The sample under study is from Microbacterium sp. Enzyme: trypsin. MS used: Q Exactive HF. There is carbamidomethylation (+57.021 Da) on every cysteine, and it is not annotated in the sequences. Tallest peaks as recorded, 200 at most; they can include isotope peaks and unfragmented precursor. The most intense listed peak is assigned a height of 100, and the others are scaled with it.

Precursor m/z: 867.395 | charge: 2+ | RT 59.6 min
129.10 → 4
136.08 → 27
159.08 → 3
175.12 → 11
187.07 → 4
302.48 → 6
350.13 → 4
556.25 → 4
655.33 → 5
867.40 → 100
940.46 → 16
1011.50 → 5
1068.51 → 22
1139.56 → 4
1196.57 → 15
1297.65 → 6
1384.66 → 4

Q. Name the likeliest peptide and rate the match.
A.
1. GEYSTGAGAGIDVYSMR [confident]

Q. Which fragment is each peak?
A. 136.08 (imm(Y)), 159.08 (a(2)+), 175.12 (y(1)+), 187.07 (b(2)+), 350.13 (b(3)+), 556.25 (y(4)+), 655.33 (y(5)+), 940.46 (y(8)+), 1011.50 (y(9)+), 1068.51 (y(10)+), 1139.56 (y(11)+), 1196.57 (y(12)+), 1384.66 (y(14)+)

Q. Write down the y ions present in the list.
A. y1, y4, y5, y8, y9, y10, y11, y12 and y14.